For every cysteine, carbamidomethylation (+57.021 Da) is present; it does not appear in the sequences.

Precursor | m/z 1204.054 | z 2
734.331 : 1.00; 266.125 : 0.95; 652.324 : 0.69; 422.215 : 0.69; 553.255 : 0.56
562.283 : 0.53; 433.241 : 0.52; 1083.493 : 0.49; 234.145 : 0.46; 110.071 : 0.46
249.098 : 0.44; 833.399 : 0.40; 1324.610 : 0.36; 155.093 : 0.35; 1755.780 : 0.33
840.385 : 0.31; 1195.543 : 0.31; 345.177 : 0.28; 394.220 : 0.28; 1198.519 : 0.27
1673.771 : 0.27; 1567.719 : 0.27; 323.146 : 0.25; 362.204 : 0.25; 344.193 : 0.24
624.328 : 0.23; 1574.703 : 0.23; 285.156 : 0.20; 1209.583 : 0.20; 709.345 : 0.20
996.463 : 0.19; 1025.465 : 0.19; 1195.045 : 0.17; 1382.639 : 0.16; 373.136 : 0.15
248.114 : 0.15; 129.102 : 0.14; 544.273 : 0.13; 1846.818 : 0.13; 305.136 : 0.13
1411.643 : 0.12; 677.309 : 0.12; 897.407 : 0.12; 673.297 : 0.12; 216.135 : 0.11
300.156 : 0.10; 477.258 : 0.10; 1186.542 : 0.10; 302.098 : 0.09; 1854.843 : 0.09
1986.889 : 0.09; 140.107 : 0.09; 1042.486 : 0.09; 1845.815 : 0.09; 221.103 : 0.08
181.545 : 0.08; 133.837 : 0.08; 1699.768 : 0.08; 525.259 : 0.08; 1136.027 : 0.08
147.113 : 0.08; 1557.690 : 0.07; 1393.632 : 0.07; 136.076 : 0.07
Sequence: HQGVMVGMGQK(prop)DSYVGDEAQSK, very likely, 90%
Chemical formula: C100H159N29O36S2
Share of listed intensity explained: 92%
Cleavages seen: 20 of 21
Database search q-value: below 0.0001
Labelled peaks: y1 147.113 | y2 234.145 | y3 362.204 | y4 433.241 | y5 562.283 | y6 677.309 | y7 734.331 | y8 833.399 | y9 996.463 | y10 1083.493 | y11 1198.519 | y12 1382.639 | y14 1567.719 | y16 1755.780 | y17 1854.843 | b2 266.125 | b3 323.146 | b4 422.215 | b5 553.255 | b6 652.324 | b7 709.345 | b8 840.385 | b9 897.407 | b10 1025.465 | b11 1209.583 | b12 1324.610 | b13 1411.643 | b14 1574.703 | b15 1673.771 | b17 1845.815 | y1-18 129.102 | y2-18 216.135 | y3-18 344.193 | y3-17 345.177 | y5-18 544.273 | b2-18 248.114 | b2-17 249.098 | b3-18 305.136 | b13-18 1393.632 | b14-17 1557.690 | a4 394.220 | a5 525.259 | a6 624.328 | prec-18^2 1195.045 | prec-17^2 1195.543 | internal QGV 285.156 | internal K(prop)D 300.156 | internal GDE 302.098 | internal GDEA 373.136 | Imm-H 110.071 | Imm-Y 136.076 | b17 isotope 1846.818

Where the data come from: Species in the dataset: Escherichia coli and Homo sapiens. Live, formaldehyde-fixed or fixed+permeabilized A549 cells labeled with 1 mM NHS ester for 30 min, Tris-quenched, formaldehyde reversed by boiling, SP3 cleanup, trypsin digest, C18 ZipTip; nanoLC C18 50 cm, Orbitrap Eclipse DDA stepped HCD. Sample conditions: strain: A549; material: cells; treatment: no fixation; dose: 1 mM labeling reagent; time: 30 min labeling; medium: Ham's F-12K with 10% FBS. enzyme=trypsin. The spectra come from Orbitrap Eclipse, and fragmentation was by HCD.